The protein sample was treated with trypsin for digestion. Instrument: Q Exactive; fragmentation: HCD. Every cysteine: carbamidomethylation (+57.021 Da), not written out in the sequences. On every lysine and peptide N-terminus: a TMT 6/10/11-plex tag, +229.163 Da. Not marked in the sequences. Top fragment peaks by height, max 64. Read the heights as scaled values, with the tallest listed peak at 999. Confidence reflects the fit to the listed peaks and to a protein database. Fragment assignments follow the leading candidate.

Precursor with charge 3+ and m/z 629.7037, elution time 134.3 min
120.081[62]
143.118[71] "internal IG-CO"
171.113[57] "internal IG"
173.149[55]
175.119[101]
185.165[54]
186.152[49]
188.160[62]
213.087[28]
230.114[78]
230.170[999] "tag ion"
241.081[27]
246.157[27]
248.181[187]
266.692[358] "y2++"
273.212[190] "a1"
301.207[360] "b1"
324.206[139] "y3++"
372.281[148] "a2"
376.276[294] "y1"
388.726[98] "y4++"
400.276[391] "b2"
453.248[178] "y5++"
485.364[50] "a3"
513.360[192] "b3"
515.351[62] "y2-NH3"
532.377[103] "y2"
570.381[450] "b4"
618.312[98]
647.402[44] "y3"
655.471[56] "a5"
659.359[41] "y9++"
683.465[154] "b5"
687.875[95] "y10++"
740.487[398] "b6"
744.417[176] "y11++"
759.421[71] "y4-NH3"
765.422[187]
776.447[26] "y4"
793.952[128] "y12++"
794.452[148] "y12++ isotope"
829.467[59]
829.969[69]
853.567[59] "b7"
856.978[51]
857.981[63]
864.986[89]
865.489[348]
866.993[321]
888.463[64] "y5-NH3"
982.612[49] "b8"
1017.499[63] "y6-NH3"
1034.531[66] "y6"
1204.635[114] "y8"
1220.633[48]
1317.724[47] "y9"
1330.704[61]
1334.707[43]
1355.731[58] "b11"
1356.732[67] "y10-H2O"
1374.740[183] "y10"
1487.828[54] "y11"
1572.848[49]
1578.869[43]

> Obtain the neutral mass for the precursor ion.
Using (m/z − 1.00728) × 3, the mass is 1886.089 Da.

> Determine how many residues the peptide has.
A total of 13 residues.

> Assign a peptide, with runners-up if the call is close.
AVIGIGIEEEDRK
Posterior probability: 0.99

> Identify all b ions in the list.
b1, b2, b3, b4, b5, b6, b7, b8 and b11.

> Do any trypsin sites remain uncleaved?
No cut occurred after R12, so the count is 1.